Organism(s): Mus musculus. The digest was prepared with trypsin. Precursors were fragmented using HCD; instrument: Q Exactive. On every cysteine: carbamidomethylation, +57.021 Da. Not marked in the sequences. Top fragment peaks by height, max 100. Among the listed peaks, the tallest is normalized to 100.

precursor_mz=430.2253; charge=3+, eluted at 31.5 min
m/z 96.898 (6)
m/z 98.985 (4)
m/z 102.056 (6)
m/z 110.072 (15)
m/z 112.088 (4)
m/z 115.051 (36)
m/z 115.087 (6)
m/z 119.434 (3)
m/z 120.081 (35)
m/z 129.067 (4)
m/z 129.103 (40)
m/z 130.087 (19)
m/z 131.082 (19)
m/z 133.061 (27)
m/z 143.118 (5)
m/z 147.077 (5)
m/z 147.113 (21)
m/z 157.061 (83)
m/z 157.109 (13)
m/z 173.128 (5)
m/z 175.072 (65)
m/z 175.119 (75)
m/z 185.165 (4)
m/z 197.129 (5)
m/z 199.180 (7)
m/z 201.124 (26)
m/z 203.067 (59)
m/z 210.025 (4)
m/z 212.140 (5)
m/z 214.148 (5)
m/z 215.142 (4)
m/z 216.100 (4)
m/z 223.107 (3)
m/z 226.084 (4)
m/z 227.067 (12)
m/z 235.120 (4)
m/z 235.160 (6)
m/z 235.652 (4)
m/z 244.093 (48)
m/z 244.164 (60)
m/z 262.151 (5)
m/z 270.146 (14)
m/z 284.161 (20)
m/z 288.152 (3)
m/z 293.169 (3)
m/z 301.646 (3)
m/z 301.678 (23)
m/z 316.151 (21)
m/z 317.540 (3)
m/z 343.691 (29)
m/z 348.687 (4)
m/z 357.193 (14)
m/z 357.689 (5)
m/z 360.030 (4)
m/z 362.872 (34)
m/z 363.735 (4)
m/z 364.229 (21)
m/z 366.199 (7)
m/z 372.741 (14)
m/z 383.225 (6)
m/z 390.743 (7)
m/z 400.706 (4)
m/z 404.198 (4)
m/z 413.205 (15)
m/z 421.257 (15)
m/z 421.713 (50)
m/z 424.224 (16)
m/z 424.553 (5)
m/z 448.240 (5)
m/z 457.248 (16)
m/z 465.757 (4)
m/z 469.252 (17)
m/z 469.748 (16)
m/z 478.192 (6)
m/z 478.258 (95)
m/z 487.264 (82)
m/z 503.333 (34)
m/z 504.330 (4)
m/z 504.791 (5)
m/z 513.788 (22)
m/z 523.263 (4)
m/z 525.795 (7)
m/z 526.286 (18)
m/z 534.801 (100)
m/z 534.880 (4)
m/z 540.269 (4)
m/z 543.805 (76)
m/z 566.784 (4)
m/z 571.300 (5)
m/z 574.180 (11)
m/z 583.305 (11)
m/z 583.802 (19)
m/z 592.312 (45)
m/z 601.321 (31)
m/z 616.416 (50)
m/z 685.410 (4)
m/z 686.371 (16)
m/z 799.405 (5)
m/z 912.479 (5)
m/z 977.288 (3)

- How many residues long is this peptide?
  A total of 10 residues.

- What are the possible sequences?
  SDLLEEDRRR (near certain, 99%)

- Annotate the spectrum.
  102.056: immonium E; 112.088: immonium R-NH3; 157.109: y1-H2O; 175.072: a2; 175.119: y1; 203.067: b2; 235.652: y3-NH3++; 244.164: y3++; 301.678: y4++; 316.151: b3; 357.193: y5-H2O++; 357.689: y5-NH3++; 362.872: y8+++; 366.199: y5++; 421.713: y6-H2O++; 424.224: precursor-H2O+++; 424.553: precursor-NH3+++; 478.258: y7-H2O++; 487.264: y7++; 534.801: y8-H2O++; 540.269: b5-H2O; 543.805: y8++; 592.312: y9-H2O++; 601.321: y9++